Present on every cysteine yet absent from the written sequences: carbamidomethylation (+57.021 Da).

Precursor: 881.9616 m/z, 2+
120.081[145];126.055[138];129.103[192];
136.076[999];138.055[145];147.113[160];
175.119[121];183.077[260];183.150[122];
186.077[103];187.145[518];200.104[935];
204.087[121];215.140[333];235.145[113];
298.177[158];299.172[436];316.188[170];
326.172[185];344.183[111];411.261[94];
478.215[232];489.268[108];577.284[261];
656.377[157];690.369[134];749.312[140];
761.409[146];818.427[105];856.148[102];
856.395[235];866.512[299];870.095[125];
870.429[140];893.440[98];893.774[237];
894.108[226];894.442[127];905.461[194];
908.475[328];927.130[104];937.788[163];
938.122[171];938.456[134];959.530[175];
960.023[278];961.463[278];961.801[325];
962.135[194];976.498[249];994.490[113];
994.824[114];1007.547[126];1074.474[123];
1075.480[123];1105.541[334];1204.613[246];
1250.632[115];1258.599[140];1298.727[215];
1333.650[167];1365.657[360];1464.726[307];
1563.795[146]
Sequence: AQVVDDQVFAIVSDEK
Probability: 99%
Also possible: nothing close
Modified residues: none; Theoretical neutral mass: 1761.8785 Da; Mass error: +17.1 ppm; Explained intensity: 31%; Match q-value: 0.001; From protein: Protein disulfide-isomerase (PDI, Q9GPH2); Location: 173-188; Measured neutral mass: 1761.909 Da; Peptide ends: one end was not made by the enzyme; Residues the ladder does not order: A1-Q2, D6-Q7, S13-E15
Annotated peaks:
mz,ion
120.08,immonium F
129.10,y1-H2O
147.11,y1
183.08,b2-NH3
200.10,b2
299.17,b3
478.22,y4
577.28,y5
690.37,y6
761.41,y7
908.48,y8
1007.55,y9
1250.63,y11
1365.66,y12
1464.73,y13
1563.80,y14

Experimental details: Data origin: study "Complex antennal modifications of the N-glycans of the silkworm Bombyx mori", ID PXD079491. Sample origin: Bombyx mori. The protease here was trypsin. Instrument: Q Exactive HF, HCD.